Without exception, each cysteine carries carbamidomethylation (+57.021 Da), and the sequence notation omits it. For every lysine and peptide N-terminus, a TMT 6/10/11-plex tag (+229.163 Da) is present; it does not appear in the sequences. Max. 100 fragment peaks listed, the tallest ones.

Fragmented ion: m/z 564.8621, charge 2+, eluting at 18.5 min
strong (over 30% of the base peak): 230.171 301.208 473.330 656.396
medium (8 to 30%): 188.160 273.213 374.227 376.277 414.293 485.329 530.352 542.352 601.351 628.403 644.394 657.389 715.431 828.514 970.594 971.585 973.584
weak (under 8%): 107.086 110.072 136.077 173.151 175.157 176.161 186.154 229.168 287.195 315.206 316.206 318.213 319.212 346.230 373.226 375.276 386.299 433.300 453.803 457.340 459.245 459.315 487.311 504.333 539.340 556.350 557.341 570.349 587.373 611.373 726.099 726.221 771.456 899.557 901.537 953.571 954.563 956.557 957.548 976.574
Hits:
- ALAGNPK: high, 99%
Precursor mass error: +2.5 ppm
Bonds covered: 6 of 6
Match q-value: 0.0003
Identified fragments: intact tag = 230.171, y2 = 473.330, b1 = 301.208, b5 = 656.396, b2 = 414.293, y4 = 644.394, a1 = 273.213, y5 = 715.431, y1 = 376.277, b3 = 485.329, b4 = 542.352, y6 = 828.514, a5 = 628.403, a2 = 386.299, y3 = 587.373, precursor-NH3^2 = 556.350, y3-NH3 = 570.349

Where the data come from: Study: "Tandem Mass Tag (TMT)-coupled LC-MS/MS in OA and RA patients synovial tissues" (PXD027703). This one is from Homo sapiens. Recorded for this sample: run type: fraction series; material: synovial tissue; mixed groups: rheumatoid arthritis pools and osteoarthritis pools; extract: high pH reversed-phase peptide fraction. The digesting enzyme was trypsin. MS instrument: Q Exactive | fragmentation: HCD.